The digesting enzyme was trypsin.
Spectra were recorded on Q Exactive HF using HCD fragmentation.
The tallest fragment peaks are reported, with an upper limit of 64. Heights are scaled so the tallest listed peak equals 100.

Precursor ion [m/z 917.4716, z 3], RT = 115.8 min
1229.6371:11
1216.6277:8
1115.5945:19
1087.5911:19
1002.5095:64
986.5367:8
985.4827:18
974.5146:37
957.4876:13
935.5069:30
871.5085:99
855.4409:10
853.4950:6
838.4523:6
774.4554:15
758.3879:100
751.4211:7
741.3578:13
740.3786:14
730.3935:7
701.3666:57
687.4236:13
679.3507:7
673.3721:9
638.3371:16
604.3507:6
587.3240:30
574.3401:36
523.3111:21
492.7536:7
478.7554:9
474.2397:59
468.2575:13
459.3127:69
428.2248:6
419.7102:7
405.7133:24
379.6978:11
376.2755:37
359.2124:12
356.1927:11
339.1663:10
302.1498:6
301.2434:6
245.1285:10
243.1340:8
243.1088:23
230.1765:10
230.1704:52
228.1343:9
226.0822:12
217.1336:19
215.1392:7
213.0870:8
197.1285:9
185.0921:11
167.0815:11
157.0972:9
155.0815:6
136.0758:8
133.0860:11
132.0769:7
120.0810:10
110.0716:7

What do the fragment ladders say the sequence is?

The precursor's neutral mass is 2749.393 Da, given m/z 917.4716 and charge 3+.

Here is the y series, read from the C-terminus and starting from water plus a proton (19.018):
y1 376.2755: +357.2577 = K(+229.16)
y2 523.3111: +147.0356 = M(+15.99)
y3 638.3371: +115.0260 = D
y4 751.4211: +113.0840 = L/I
y5 838.4523: +87.0312 = S
y6 935.5069: +97.0546 = P
MH+ - last y ion: 1814.89 = an unread stretch

Take a proton (1.007) as the start and read the b series from the N-terminus:
b1 359.2124: +358.2051 = E with the terminal +229.16
b2 474.2397: +115.0273 = D
b3 587.3240: +113.0843 = L/I
b4 701.3666: +114.0426 = N
b5 758.3879: +57.0213 = G
b6 855.4409: +97.0530 = P
b7 1002.5095: +147.0686 = F
b8 1115.5945: +113.0850 = L/I
b9 1229.6371: +114.0426 = N

Joining the ladders at b 1229.6371 and y 935.5069: 586.26 = an unread stretch

That gives [TMT6plex]-EDLNGPFLN<gap 586.26>PSLDM[Oxidation]K[TMT6plex]; these steps do not settle the rest. Read L as L or I.

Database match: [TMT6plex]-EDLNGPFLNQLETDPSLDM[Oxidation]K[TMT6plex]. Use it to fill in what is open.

- QLETD: calculated 586.260, observed 586.26
Total: 2749.389 Da calculated, 2749.393 Da from the precursor.

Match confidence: confident
Annotated peaks: 120.0810 -> immonium F, 155.0815 -> GP internal, 157.0972 -> PS-CO internal, 167.0815 -> PS-H2O internal, 185.0921 -> PS internal, 213.0870 -> DP internal, 215.1392 -> LE-CO internal, 217.1336 -> PF-CO internal, 228.1343 -> LN internal, 230.1704 -> intact tag, 243.1088 -> NQ internal, 243.1340 -> LE internal, 245.1285 -> PF internal, 302.1498 -> GPF internal, 356.1927 -> LNQ internal, 359.2124 -> b_1, 376.2755 -> y_1, 459.3127 -> y_2-CH4SO, 468.2575 -> y_6^2+, 474.2397 -> b_2, 523.3111 -> y_2, 574.3401 -> y_3-CH4SO, 587.3240 -> b_3, 638.3371 -> y_3, 673.3721 -> a_4, 687.4236 -> y_4-CH4SO, 701.3666 -> b_4, 730.3935 -> a_5, 740.3786 -> b_5-H2O, 741.3578 -> b_5-NH3, 751.4211 -> y_4, 758.3879 -> b_5, 774.4554 -> y_5-CH4SO, 838.4523 -> y_5, 855.4409 -> b_6, 871.5085 -> y_6-CH4SO, 935.5069 -> y_6, 974.5146 -> a_7, 985.4827 -> b_7-NH3, 986.5367 -> y_7-CH4SO, 1002.5095 -> b_7, 1087.5911 -> a_8, 1115.5945 -> b_8, 1216.6277 -> y_9-CH4SO, 1229.6371 -> b_9